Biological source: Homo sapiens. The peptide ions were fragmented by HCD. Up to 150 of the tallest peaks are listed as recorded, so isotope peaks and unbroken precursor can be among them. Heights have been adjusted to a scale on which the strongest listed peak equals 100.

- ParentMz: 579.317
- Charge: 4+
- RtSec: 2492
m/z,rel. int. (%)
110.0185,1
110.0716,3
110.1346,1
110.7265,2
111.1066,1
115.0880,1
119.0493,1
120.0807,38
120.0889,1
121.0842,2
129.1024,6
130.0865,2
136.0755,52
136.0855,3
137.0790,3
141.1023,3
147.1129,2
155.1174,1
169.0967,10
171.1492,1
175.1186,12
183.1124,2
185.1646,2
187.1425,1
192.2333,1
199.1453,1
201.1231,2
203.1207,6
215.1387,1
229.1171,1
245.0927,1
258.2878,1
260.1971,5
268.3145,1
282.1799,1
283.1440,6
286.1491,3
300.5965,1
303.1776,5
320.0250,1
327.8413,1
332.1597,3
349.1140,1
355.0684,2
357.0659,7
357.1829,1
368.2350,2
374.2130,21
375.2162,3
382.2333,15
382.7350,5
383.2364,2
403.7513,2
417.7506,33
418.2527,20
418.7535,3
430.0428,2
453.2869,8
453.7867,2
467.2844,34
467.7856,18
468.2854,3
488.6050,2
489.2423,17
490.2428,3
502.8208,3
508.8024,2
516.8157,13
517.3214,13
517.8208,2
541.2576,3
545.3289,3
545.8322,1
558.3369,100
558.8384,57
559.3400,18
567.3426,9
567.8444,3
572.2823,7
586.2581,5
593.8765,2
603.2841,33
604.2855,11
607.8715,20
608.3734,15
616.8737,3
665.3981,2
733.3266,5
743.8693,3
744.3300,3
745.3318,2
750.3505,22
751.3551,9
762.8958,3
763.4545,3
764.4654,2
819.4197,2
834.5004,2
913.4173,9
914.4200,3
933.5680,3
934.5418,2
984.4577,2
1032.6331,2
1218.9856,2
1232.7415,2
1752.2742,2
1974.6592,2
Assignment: LGKKVTHAVVTVPAYFNDAQR
Est. probability: 0.90
Mods: none
Share of listed intensity explained: 36%
Bond coverage: 9 of 20
Protein's organism: Homo sapiens
Measured neutral mass: 2313.239 Da
Order taken from the database: L1-V12
Ion assignments: 110.0716 -> Imm-H, 120.0807 -> Imm-F, 121.0842 -> Imm-F isotope, 136.0755 -> Imm-Y, 137.0790 -> Imm-Y isotope, 141.1023 -> b3-H2O++, 169.0967 -> int PA, 171.1492 -> int VV-CO, 175.1186 -> y1, 183.1124 -> int VT-H2O, 199.1453 -> int VV, 201.1231 -> int VT, 282.1799 -> b3-NH3, 286.1491 -> y2-NH3, 303.1776 -> y2, 332.1597 -> int PAY, 357.1829 -> y3-NH3, 374.2130 -> y3, 375.2162 -> y3 isotope, 489.2423 -> y4, 490.2428 -> y4 isotope, 541.2576 -> y9++, 586.2581 -> y5-NH3, 603.2841 -> y5, 604.2855 -> y5 isotope, 733.3266 -> y6-NH3, 750.3505 -> y6, 751.3551 -> y6 isotope, 913.4173 -> y7, 914.4200 -> y7 isotope, 984.4577 -> y8